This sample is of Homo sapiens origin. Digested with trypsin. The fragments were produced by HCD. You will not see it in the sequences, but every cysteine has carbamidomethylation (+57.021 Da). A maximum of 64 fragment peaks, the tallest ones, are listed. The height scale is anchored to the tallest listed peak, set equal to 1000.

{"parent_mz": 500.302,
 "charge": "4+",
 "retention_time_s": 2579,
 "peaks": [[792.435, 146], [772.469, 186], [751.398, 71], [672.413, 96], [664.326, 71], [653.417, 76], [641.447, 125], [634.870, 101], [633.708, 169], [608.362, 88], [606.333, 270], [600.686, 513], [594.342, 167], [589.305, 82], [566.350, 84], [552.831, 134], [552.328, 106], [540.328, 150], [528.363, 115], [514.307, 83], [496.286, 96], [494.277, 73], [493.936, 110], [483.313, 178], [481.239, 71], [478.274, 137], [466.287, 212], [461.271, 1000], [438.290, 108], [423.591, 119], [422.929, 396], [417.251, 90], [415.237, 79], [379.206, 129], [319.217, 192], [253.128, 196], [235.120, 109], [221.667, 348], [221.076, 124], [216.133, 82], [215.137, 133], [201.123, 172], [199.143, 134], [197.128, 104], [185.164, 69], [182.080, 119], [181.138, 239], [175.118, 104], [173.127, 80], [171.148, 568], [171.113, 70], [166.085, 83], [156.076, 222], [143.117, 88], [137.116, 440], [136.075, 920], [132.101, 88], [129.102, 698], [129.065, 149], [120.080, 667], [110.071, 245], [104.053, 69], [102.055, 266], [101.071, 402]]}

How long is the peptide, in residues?
Residue count: 18.

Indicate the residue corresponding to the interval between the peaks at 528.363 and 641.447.
The two peaks differ by 113.084; this matches leucine or isoleucine (L/I), residue mass 113.084.

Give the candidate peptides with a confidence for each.
  VVGAQSLKEMVSKLKKPR [99%]

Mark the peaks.
175.118: y1, 528.363: y4, 641.447: y5, 319.217: y8^3, 608.362: y10^2, 672.413: y11^2, 772.469: y13^2, 600.686: y16^3, 633.708: y17^3, 199.143: b2, 171.148: a2, 101.071: imm(Q), 102.055: imm(E), 104.053: imm(M)

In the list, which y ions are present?
y1, y4, y5, y8, y10, y11, y13, y16 and y17.

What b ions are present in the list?
b2.